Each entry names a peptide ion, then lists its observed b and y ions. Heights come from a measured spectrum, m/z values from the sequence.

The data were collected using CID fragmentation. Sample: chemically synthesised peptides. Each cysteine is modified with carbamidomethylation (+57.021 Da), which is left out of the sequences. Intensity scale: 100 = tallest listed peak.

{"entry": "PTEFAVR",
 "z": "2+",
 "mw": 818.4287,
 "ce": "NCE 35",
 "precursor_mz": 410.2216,
 "ms2": [[175.119, 5, "y1"], [199.108, 23, "b2"], [246.650, 1, "y4^2+"], [274.187, 5, "y2"], [311.171, 1, "y5^2+"], [328.150, 9, "b3"], [345.224, 12, "y3"], [361.695, 2, "y6^2+"], [475.219, 4, "b4"], [492.293, 39, "y4"], [546.256, 3, "b5"], [621.336, 100, "y5"], [645.324, 4, "b6"], [722.383, 47, "y6"]]}

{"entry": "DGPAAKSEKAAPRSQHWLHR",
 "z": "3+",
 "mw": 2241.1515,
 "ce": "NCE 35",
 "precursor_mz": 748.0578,
 "ms2": [[270.108, 3, "b3"], [306.174, 1, "y4^2+"], [312.178, 1, "y2"], [314.158, 1, "b7^2+"], [341.146, 3, "b4"], [374.704, 1, "y5^2+"], [412.183, 7, "b5"], [425.262, 2, "y3"], [438.733, 1, "y6^2+"], [478.246, 1, "b10^2+"], [482.249, 1, "y7^2+"], [540.278, 1, "b6"], [560.300, 2, "y8^2+"], [562.291, 2, "b12^2+"], [608.826, 9, "y9^2+"], [611.341, 7, "y4"], [627.310, 3, "b7"], [640.341, 2, "b13^2+"], [644.344, 12, "y10^2+"], [679.863, 18, "y11^2+"], [683.857, 2, "b14^2+"], [743.911, 1, "y12^2+"], [748.400, 1, "y5"], [756.352, 2, "b8"], [808.432, 23, "y13^2+"], [816.416, 2, "b16^2+"], [851.948, 100, "y14^2+"], [876.459, 1, "y6"], [884.447, 2, "b9"], [909.456, 4, "b17^2+"], [915.995, 72, "y15^2+"], [951.514, 41, "y16^2+"], [955.484, 2, "b10"], [963.491, 4, "y7"], [965.998, 2, "b18^2+"], [987.032, 17, "y17^2+"], [1026.521, 8, "b11"], [1034.527, 17, "b19^2+"], [1035.559, 10, "y18^2+"], [1119.592, 1, "y8"], [1123.574, 1, "b12"], [1216.645, 1, "y9"], [1279.675, 1, "b13"], [1358.719, 1, "y11"], [1366.707, 1, "b14"], [1486.814, 1, "y12"]]}

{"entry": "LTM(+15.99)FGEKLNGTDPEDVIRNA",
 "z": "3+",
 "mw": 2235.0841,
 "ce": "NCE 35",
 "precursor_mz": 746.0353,
 "ms2": [[215.139, 1, "b2"], [237.145, 1, "y4^2+"], [344.193, 5, "y6^2+"], [360.199, 15, "y3"], [362.174, 6, "b3"], [412.205, 1, "b7^2+"], [457.241, 56, "y8^2+"], [473.283, 28, "y4"], [509.243, 8, "b4"], [514.754, 13, "y9^2+"], [554.279, 3, "b10^2+"], [565.278, 3, "y10^2+"], [566.264, 4, "b5"], [572.352, 18, "y5"], [593.789, 7, "y11^2+"], [604.803, 9, "b11^2+"], [650.810, 9, "y12^2+"], [662.316, 54, "b12^2+"], [687.378, 43, "y6"], [695.307, 15, "b6"], [707.352, 7, "y13^2+"], [710.842, 38, "b13^2+"], [771.400, 13, "y14^2+"], [775.364, 7, "b14^2+"], [816.421, 32, "y7"], [823.402, 13, "b7"], [832.877, 20, "b15^2+"], [835.921, 8, "y15^2+"], [864.432, 43, "y16^2+"], [882.411, 14, "b16^2+"], [913.474, 100, "y8"], [936.486, 11, "b8"], [937.966, 60, "y17^2+"], [938.953, 26, "b17^2+"], [1011.483, 50, "y18^2+"], [1017.004, 37, "b18^2+"], [1028.501, 19, "y9"], [1050.529, 11, "b9"], [1062.007, 6, "y19^2+"], [1107.550, 3, "b10"], [1129.548, 3, "y10"], [1186.570, 6, "y11"], [1208.598, 8, "b11"], [1300.613, 2, "y12"], [1323.625, 26, "b12"], [1413.697, 1, "y13"], [1420.678, 1, "b13"]]}

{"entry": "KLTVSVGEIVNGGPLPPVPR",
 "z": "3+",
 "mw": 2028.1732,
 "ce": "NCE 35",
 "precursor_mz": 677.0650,
 "ms2": [[234.650, 2, "y4^2+"], [242.186, 2, "b2"], [265.171, 1, "b5^2+"], [272.172, 29, "y2"], [283.176, 56, "y5^2+"], [343.216, 3, "b7^2+"], [343.234, 3, "b3"], [371.240, 4, "y3"], [388.245, 26, "y7^2+"], [407.737, 2, "b8^2+"], [416.756, 15, "y8^2+"], [442.302, 3, "b4"], [445.266, 6, "y9^2+"], [464.279, 6, "b9^2+"], [468.293, 17, "y4"], [513.813, 10, "b10^2+"], [529.334, 7, "b5"], [551.822, 4, "y11^2+"], [565.346, 100, "y5"], [599.346, 15, "b12^2+"], [608.364, 6, "y12^2+"], [627.856, 18, "b13^2+"], [628.403, 23, "b6"], [672.885, 1, "y13^2+"], [685.424, 2, "b7"], [701.396, 6, "y14^2+"], [732.925, 29, "b15^2+"], [775.482, 41, "y7"], [781.451, 4, "b16^2+"], [794.446, 4, "y16^2+"], [814.467, 28, "b8"], [829.977, 6, "b17^2+"], [832.504, 10, "y8"], [843.981, 4, "y17^2+"], [879.512, 56, "b18^2+"], [889.525, 13, "y9"], [894.504, 9, "y18^2+"], [927.551, 18, "b9"], [928.038, 18, "b19^2+"], [951.046, 9, "y19^2+"], [1003.568, 10, "y10"], [1026.619, 16, "b10"], [1102.637, 3, "y11"], [1140.662, 6, "b11"], [1197.684, 2, "b12"], [1215.721, 1, "y12"], [1254.705, 11, "b13"], [1464.842, 9, "b15"]]}

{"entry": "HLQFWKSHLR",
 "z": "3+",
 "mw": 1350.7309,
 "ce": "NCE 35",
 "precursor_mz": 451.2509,
 "ms2": [[175.119, 14, "y1"], [190.108, 1, "b3^2+"], [213.135, 5, "y3^2+"], [251.150, 30, "b2"], [256.651, 15, "y4^2+"], [288.203, 12, "y2"], [320.698, 9, "y5^2+"], [356.682, 3, "b5^2+"], [379.209, 7, "b3"], [413.738, 7, "y6^2+"], [425.262, 27, "y3"], [464.245, 4, "b7^2+"], [487.272, 10, "y7^2+"], [512.294, 100, "y4"], [526.277, 23, "b4"], [532.775, 3, "b8^2+"], [551.301, 38, "y8^2+"], [589.317, 16, "b9^2+"], [607.843, 74, "y9^2+"], [640.389, 25, "y5"], [712.357, 29, "b5"], [826.468, 3, "y6"], [840.452, 6, "b6"], [927.484, 1, "b7"], [973.537, 2, "y7"], [1101.595, 1, "y8"]]}

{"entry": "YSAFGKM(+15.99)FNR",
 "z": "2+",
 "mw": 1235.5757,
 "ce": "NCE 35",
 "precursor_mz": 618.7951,
 "ms2": [[175.119, 1, "y1"], [251.103, 7, "b2"], [289.162, 6, "y2"], [322.140, 12, "b3"], [356.184, 2, "y5^2+"], [384.695, 11, "y6^2+"], [401.184, 1, "b7^2+"], [436.230, 21, "y3"], [458.229, 49, "y7^2+"], [469.208, 7, "b4"], [474.718, 1, "b8^2+"], [493.747, 100, "y8^2+"], [526.230, 4, "b5"], [531.739, 1, "b9^2+"], [537.263, 70, "y9^2+"], [583.266, 47, "y4"], [654.325, 8, "b6"], [711.361, 20, "y5"], [768.382, 97, "y6"], [801.360, 4, "b7"], [915.451, 38, "y7"], [948.428, 3, "b8"], [986.488, 20, "y8"], [1062.471, 7, "b9"], [1073.520, 3, "y9"]]}

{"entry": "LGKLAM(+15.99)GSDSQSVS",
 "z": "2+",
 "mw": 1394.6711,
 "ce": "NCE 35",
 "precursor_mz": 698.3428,
 "ms2": [[205.118, 1, "y2"], [292.150, 2, "y3"], [299.208, 6, "b3"], [344.197, 1, "b7^2+"], [387.713, 1, "b8^2+"], [412.292, 6, "b4"], [420.209, 2, "y4"], [445.226, 1, "b9^2+"], [483.329, 21, "b5"], [488.742, 2, "b10^2+"], [507.241, 5, "y5"], [552.771, 13, "b11^2+"], [596.287, 34, "b12^2+"], [613.290, 1, "y12^2+"], [622.268, 6, "y6"], [630.364, 29, "b6"], [641.801, 1, "y13^2+"], [645.822, 100, "b13^2+"], [687.386, 3, "b7"], [709.300, 1, "y7"], [766.321, 8, "y8"], [774.418, 15, "b8"], [889.445, 23, "b9"], [913.357, 14, "y9"], [976.477, 7, "b10"], [984.394, 6, "y10"], [1097.478, 5, "y11"], [1104.535, 23, "b11"], [1191.567, 9, "b12"], [1225.573, 1, "y12"], [1282.594, 1, "y13"], [1290.636, 1, "b13"]]}

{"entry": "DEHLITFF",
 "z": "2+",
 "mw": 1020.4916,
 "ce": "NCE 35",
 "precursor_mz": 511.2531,
 "ms2": [[166.086, 50, "y1"], [245.077, 1, "b2"], [248.114, 1, "b4^2+"], [313.155, 50, "y2"], [355.179, 1, "b6^2+"], [382.136, 2, "b3"], [389.218, 1, "y6^2+"], [414.202, 67, "y3"], [428.714, 21, "b7^2+"], [453.740, 1, "y7^2+"], [495.220, 8, "b4"], [527.286, 2, "y4"], [608.304, 100, "b5"], [640.370, 1, "y5"], [709.352, 51, "b6"], [777.429, 1, "y6"], [856.420, 95, "b7"]]}